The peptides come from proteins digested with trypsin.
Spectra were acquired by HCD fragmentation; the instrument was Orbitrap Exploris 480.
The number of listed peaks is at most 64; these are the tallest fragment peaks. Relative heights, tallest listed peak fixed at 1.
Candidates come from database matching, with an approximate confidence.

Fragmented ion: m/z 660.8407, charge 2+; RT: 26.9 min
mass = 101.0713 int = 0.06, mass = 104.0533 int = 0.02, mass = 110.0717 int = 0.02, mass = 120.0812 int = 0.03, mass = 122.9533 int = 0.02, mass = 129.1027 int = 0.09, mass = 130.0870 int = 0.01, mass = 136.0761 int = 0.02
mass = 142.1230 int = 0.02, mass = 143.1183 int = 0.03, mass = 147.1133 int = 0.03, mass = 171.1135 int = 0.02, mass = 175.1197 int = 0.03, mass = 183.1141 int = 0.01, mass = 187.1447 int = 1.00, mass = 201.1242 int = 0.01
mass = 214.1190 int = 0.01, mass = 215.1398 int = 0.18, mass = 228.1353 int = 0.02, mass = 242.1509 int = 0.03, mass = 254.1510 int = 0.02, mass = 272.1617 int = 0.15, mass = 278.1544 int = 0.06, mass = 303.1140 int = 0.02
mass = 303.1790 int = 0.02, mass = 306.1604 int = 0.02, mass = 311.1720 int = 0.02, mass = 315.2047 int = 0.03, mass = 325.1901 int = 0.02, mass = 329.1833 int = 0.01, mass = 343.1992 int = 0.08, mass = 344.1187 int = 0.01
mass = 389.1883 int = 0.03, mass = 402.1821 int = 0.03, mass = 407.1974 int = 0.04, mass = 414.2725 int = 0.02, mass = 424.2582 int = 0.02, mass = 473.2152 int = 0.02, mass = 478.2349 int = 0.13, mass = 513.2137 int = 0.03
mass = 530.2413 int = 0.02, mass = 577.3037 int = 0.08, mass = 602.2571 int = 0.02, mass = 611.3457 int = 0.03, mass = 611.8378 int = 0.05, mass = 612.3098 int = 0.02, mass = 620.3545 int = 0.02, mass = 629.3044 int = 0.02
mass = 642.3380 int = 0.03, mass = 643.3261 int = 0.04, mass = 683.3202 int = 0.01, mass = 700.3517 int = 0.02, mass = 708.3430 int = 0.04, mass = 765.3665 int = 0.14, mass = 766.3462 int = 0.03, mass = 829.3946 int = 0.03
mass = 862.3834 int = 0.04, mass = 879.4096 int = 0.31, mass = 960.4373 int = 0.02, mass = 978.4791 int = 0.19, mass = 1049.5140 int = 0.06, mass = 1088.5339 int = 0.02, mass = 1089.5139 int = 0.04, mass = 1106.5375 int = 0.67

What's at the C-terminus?
K = lysine.

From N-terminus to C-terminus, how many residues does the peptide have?
Residue count: 13.

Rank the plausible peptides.
1) TIGAVNGMVAEMK (99%)

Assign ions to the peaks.
  104.05 imm(M)
  129.10 y1-H2O
  130.09 y1-NH3
  143.12 internal IG-CO
  147.11 y1
  171.11 internal IG
  187.14 a2
  214.12 internal VN
  215.14 b2
  228.14 internal GAV
  242.15 internal IGA
  254.15 b3-H2O
  272.16 b3
  278.15 y2
  303.11 internal NGM
  315.20 a4
  325.19 b4-H2O
  343.20 b4
  389.19 y3-H2O
  402.18 internal VNGM
  407.20 y3
  424.26 b5-H2O
  478.23 y4
  577.30 y5
  708.34 y6
  765.37 y7
  862.38 y8-NH3
  879.41 y8
  978.48 y9
  1049.51 y10
  1088.53 y11-H2O
  1089.51 y11-NH3
  1106.54 y11

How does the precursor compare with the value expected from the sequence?
Using the theoretical m/z of 660.8361, one obtains an error of +6.9 ppm.

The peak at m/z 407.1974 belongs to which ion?
m/z 407.1974 is y3: the last 3 residues (EMK), charge 1+.